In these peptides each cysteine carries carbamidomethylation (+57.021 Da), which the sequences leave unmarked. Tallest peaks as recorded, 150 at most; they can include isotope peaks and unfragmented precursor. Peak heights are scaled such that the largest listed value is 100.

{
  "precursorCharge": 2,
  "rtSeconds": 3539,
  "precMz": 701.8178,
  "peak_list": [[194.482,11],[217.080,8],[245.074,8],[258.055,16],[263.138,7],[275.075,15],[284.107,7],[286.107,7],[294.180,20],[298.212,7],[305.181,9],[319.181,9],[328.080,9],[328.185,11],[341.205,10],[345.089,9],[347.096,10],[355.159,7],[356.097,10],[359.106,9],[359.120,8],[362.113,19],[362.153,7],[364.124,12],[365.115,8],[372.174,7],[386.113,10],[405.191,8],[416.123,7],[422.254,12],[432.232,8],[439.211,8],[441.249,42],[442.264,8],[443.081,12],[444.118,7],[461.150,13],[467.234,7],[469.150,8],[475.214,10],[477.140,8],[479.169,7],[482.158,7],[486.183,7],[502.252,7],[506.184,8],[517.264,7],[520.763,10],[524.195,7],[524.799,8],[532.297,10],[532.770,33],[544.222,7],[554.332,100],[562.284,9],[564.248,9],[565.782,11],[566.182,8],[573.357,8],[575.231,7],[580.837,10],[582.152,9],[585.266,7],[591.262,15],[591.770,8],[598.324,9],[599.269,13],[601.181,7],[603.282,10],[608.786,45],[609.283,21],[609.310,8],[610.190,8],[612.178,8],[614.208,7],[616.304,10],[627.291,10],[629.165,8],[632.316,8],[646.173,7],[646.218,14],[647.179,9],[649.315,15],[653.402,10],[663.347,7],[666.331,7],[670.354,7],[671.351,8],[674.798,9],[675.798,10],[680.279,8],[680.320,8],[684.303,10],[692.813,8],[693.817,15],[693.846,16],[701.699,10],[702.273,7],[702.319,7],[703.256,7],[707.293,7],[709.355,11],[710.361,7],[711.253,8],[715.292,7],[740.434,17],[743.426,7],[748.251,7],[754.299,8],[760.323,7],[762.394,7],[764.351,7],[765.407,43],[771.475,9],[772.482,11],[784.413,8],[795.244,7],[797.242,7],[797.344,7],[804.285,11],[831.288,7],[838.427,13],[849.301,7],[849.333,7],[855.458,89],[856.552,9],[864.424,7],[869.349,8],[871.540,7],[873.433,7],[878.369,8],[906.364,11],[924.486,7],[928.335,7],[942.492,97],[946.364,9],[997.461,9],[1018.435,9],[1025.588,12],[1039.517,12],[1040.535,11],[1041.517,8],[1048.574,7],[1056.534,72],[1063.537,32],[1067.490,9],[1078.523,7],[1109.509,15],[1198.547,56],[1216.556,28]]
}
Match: GECNSDSVLFFK
Posterior probability: 99%
Mods: only the fixed ones
Theoretical neutral mass: 1401.6235 Da
Mass error: -1.7 ppm
Backbone bonds with an ion: 9 of 11
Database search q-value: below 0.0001
Stretches of unproven order: G1-E2, F11-K12
Peak assignments: y2 (294.180), y3 (441.249), y4 (554.332), y5 (653.402), y6 (740.434), y7 (855.458), y8 (942.492), y9 (1056.534), y10 (1216.556), y10 2+ (608.786), b8 (849.301), y7-NH3 (838.427), y8-H2O (924.486), y9-NH3 (1039.517), y10-H2O (1198.547), b4-NH3 (444.118), b6-NH3 (646.173), b8-H2O (831.288), precursor-H2O 2+ (692.813), internal-CNS (362.113), internal-CNSD (477.140), y10 2+ 13C (609.283)

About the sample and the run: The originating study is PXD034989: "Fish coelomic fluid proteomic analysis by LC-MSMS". Proteolytic enzyme: trypsin. Tandem mass spectra were obtained on timsTOF Pro.